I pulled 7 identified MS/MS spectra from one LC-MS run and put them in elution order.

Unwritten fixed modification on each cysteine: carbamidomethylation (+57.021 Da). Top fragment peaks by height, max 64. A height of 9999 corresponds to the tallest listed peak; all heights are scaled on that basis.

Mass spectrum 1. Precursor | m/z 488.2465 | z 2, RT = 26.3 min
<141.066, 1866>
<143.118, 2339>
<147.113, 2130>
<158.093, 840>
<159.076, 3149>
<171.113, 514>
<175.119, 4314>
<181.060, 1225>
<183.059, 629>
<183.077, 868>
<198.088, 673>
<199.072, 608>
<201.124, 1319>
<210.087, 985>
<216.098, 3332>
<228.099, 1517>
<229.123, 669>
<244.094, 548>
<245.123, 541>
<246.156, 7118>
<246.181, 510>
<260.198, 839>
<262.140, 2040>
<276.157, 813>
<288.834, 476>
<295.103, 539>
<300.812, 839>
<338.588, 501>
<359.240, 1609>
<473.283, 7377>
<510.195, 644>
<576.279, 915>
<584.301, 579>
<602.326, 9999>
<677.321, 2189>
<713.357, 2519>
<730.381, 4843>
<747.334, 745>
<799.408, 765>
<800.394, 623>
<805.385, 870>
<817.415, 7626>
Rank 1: GTSQENIAR
Probability correct: 99%
Modified residues: none
Calculated mass: 974.4781 Da
Mass error: +0.3 ppm
Backbone bonds with an ion: 7 of 8
Order not shown by the fragments: G1-T2
Matched peaks:
- y1, 175.119
- y2, 246.156
- y3, 359.240
- y4, 473.283
- y5, 602.326
- y6, 730.381
- y7, 817.415
- b2, 159.076
- y1-NH3, 158.093
- y6-NH3, 713.357
- y7-H2O, 799.408
- y7-NH3, 800.394
- b2-H2O, 141.066
- b3-H2O, 228.099
- int(SQ-H2O), 198.088
- int(SQ), 216.098
- int(EN), 244.094

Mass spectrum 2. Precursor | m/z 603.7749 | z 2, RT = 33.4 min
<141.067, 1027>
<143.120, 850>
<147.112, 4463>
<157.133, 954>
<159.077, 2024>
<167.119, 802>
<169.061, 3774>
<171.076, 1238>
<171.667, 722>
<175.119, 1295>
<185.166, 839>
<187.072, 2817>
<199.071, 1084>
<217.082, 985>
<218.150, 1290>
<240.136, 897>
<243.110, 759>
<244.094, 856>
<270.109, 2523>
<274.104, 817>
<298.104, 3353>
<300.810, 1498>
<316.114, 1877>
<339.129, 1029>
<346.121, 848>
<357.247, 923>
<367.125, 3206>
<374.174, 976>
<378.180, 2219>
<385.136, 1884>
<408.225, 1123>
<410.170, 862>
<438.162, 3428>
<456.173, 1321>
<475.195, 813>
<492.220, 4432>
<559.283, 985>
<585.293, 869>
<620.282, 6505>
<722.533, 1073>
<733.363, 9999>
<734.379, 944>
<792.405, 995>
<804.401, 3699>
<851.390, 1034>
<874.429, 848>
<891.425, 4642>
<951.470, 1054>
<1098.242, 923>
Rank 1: EGESALQNCAK
Probability correct: 99%
Modified residues: only the fixed ones
Calculated mass: 1205.5347 Da
Mass error: +0.5 ppm
Backbone bonds with an ion: 9 of 10
Order not shown by the fragments: E1-G2
Matched peaks:
- y1, 147.112
- y2, 218.150
- y3, 378.180
- y4, 492.220
- y5, 620.282
- y6, 733.363
- y7, 804.401
- y8, 891.425
- b2, 187.072
- b3, 316.114
- y4-NH3, 475.195
- b2-H2O, 169.061
- b3-H2O, 298.104
- b4-H2O, 385.136
- b5-H2O, 456.173
- a2, 159.077
- int(ES-H2O), 199.071
- int(ES), 217.082
- int(QN), 243.110
- int(GES), 274.104

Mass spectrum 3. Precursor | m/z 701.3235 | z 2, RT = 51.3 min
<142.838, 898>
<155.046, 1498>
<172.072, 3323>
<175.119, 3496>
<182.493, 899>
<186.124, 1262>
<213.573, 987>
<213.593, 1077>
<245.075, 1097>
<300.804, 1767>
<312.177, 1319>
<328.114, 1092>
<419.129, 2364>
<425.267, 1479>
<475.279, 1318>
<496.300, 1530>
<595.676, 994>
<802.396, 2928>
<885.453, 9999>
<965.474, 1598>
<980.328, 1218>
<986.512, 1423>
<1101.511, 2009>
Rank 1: GNEDTPYEAIHR
Probability correct: 99%
Modified residues: none
Calculated mass: 1400.6321 Da
Mass error: +0.3 ppm
Backbone bonds with an ion: 8 of 11
Order not shown by the fragments: G1-N2, P6-E8
Matched peaks:
- y1, 175.119
- y2, 312.177
- y3, 425.267
- y4, 496.300
- y7, 885.453
- y8, 986.512
- y9, 1101.511
- b2, 172.072
- b2-NH3, 155.046
- int(ED), 245.075

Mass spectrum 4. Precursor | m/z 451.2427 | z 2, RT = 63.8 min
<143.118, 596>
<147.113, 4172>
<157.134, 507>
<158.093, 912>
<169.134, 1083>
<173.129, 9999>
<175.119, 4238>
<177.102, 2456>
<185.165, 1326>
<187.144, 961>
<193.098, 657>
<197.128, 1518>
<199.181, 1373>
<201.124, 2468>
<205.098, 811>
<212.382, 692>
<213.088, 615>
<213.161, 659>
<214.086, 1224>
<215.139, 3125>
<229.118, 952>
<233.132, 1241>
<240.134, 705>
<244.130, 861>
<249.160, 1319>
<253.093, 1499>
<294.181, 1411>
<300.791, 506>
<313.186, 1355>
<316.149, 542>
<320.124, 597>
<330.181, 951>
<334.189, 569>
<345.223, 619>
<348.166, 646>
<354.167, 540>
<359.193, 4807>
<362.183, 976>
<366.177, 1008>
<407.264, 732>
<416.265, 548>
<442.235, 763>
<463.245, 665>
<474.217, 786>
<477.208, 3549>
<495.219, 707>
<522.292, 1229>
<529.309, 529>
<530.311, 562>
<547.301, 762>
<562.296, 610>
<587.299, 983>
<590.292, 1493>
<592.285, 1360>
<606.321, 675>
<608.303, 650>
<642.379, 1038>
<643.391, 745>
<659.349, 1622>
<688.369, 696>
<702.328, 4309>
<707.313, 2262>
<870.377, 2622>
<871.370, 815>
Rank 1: ELHDLFK
Probability correct: 95%
Modified residues: none
Calculated mass: 900.4705 Da
Mass error: +0.4 ppm
Backbone bonds with an ion: 5 of 6
Order not shown by the fragments: E1-L2
Matched peaks:
- y1, 147.113
- y2, 294.181
- y3, 407.264
- y4, 522.292
- y5, 659.349
- y5++, 330.181
- b4, 495.219
- b5, 608.303
- b3-H2O, 362.183
- b4-H2O, 477.208
- b5-H2O, 590.292
- a2, 215.139
- p-H2O++, 442.235
- int(LHD), 366.177

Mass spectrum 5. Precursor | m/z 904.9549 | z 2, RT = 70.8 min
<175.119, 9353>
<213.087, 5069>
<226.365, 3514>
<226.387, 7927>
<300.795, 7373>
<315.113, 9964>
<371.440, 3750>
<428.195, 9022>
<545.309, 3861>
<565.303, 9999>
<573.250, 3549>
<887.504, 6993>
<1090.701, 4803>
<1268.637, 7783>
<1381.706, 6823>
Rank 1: CPGLLTQSQMKPGTYK
Probability correct: 90%
Modified residues: only the fixed ones
Calculated mass: 1807.8961 Da
Mass error: -0.5 ppm
Backbone bonds with an ion: 4 of 15
Order not shown by the fragments: C1-G3, T6-K11, P12-K16
Matched peaks:
- y5, 565.303
- y11, 1268.637
- y12, 1381.706
- b3, 315.113
- b4, 428.195

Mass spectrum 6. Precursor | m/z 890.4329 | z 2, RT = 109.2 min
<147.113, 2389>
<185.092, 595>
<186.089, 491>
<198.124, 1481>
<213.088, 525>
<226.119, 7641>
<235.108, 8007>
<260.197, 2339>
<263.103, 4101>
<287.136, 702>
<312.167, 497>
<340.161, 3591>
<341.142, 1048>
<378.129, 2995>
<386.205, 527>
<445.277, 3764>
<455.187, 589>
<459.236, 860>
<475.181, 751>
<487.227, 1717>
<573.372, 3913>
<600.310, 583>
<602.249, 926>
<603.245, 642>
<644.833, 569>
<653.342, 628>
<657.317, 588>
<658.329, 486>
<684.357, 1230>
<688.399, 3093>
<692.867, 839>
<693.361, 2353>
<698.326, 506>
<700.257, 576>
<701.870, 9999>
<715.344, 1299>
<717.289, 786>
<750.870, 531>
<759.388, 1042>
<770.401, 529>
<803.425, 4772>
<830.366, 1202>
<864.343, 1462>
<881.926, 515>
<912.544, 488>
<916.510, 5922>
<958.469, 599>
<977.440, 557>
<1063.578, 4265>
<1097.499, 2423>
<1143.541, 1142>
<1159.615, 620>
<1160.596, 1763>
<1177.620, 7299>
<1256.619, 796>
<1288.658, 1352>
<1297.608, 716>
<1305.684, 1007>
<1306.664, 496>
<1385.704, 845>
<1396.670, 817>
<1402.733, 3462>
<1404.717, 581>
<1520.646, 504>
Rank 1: DFDPQNFLDDKGQLK
Probability correct: 99%
Modified residues: none
Calculated mass: 1778.8475 Da
Mass error: +2.1 ppm
Backbone bonds with an ion: 12 of 14
Order not shown by the fragments: D1-F2, G12-Q13
Matched peaks:
- y1, 147.113
- y2, 260.197
- y4, 445.277
- y5, 573.372
- y6, 688.399
- y7, 803.425
- y8, 916.510
- y9, 1063.578
- y10, 1177.620
- y11, 1305.684
- y11++, 653.342
- y12, 1402.733
- y12++, 701.870
- y13++, 759.388
- b2, 263.103
- b3, 378.129
- b4, 475.181
- b5, 603.245
- b6, 717.289
- b8, 977.440
- y10-H2O, 1159.615
- y10-NH3, 1160.596
- y11-NH3, 1288.658
- y11-NH3++, 644.833
- y12-NH3, 1385.704
- y12-H2O++, 692.867
- y12-NH3++, 693.361
- y13-NH3++, 750.870
- b6-NH3, 700.257
- a2, 235.108
- int(DP-CO), 185.092
- int(GQ), 186.089
- int(PQ-CO), 198.124
- int(DP), 213.088
- int(PQ), 226.119
- int(PQN), 340.161
- int(DPQN), 455.187
- int(PQNF), 487.227
- int(PQNFL), 600.310
- int(PQNFLD), 715.344

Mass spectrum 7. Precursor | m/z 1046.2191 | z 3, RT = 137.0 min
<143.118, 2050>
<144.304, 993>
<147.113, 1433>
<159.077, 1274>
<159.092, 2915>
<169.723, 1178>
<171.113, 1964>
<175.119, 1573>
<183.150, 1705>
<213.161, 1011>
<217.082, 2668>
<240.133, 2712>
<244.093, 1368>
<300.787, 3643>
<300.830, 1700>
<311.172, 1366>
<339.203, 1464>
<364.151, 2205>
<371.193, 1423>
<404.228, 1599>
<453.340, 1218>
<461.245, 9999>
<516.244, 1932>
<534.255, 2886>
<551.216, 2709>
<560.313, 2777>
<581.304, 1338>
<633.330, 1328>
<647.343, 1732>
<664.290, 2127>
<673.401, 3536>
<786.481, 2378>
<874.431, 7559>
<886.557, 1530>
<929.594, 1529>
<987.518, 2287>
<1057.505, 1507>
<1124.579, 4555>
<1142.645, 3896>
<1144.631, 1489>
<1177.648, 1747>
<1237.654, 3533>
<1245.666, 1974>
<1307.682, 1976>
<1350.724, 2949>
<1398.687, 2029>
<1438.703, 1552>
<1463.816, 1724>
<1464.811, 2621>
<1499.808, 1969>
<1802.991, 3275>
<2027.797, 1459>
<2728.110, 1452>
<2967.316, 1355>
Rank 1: GISEFIVMAADAEPLEIILHLPLLCEDK
Probability correct: 90%
Modified residues: only the fixed ones
Calculated mass: 3135.6236 Da
Mass error: +3.8 ppm
Backbone bonds with an ion: 13 of 27
Order not shown by the fragments: G1-I2, S3-F5, V7-E13, P14-E16, P22-L23, C25-D27
Matched peaks:
- y1, 147.113
- y4, 551.216
- y5, 664.290
- y7, 874.431
- y8, 987.518
- y9, 1124.579
- y10, 1237.654
- y11, 1350.724
- y12, 1463.816
- y15, 1802.991
- y22++, 1245.666
- b2, 171.113
- b5, 534.255
- b6, 647.343
- b3-H2O, 240.133
- b5-H2O, 516.244
- a2, 143.118
- int(SEF), 364.151
- y12 iso1, 1464.811

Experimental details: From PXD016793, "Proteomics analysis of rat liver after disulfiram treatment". The specimen is from Rattus norvegicus. For digestion, trypsin was used. Spectra were recorded on Q Exactive using HCD fragmentation.